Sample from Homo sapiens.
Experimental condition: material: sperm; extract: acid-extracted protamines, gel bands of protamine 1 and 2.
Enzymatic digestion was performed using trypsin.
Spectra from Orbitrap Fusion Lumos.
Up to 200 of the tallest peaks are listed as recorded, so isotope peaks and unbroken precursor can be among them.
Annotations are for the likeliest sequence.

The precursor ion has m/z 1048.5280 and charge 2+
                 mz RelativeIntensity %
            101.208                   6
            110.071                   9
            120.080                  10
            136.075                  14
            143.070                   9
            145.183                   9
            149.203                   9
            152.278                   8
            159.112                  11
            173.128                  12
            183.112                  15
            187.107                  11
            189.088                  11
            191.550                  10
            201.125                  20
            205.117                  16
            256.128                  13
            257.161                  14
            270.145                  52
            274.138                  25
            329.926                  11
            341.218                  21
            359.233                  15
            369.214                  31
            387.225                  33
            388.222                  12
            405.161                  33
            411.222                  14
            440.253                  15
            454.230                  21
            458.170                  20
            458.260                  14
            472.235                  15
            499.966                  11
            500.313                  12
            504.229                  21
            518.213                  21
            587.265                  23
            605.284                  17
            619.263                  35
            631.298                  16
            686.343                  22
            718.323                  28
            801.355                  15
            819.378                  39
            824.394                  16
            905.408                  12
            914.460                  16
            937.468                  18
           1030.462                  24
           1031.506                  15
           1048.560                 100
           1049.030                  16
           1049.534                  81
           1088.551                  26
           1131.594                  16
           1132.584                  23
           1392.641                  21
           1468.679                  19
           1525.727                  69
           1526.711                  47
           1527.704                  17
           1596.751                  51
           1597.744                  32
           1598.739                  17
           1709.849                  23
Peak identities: 205.117 y2 | 937.468 y10 | 1468.679 y15 | 1525.727 y16 | 1596.751 y17 | 1709.849 y18 | 201.125 b2 | 387.225 b4 | 500.313 b5 | 1088.551 b11 | 187.107 y2-H2O | 183.112 b2-H2O | 270.145 b3-H2O | 369.214 b4-H2O | 914.460 b10-H2O | 824.394 b17-NH3^2 | 173.128 a2 | 359.233 a4 | 341.218 internal VLAG | 136.075 Imm-Y | 1597.744 y17 isotope | 1598.739 y17 2nd isotope
Candidate peptides:
1. ISSVLAGGSC[Carbamidomethyl]RAPSTYGGGLSV | highly likely, 90%
PTMs: carbamidomethylation on C10 | Elemental formula: C88H146N26O31S | Precursor mass error: +2.2 ppm | Bond coverage: 8 of 21 | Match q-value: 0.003 | Precursor neutral mass: 2095.041 Da | Cleavage: one end was not made by the enzyme